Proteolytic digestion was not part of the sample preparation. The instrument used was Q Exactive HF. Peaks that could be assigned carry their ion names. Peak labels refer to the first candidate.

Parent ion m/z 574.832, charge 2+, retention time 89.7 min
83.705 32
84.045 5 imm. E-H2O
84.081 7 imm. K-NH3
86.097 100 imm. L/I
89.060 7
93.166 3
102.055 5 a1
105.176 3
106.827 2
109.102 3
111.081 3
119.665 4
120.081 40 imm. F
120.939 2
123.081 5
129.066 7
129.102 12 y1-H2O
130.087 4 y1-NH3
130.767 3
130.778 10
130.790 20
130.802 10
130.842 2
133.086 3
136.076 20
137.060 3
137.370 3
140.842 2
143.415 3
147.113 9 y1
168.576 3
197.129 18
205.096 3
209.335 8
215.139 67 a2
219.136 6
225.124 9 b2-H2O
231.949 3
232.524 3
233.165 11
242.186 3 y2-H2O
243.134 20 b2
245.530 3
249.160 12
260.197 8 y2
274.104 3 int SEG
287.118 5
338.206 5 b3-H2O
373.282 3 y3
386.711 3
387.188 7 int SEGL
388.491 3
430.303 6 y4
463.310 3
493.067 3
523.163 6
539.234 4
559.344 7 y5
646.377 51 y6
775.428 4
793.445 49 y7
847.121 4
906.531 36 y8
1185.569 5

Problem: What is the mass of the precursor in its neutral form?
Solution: Multiplying (m/z − 1.00728) by 2 gives a neutral mass of 1147.649 Da.

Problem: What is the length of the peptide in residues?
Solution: It has 10 residues.

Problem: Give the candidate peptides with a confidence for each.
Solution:
#1 EILFSEGLIK: 0.99

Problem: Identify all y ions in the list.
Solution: y1, y2, y3, y4, y5, y6, y7 and y8.

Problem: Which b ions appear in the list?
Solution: b2.

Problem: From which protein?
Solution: Exosome RNA helicase MTR4 (MTREX, P42285), residues 468 to 477.

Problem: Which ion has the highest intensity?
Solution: The identity of the m/z 86.097 peak is imm. L/I: the immonium ion of leucine or isoleucine.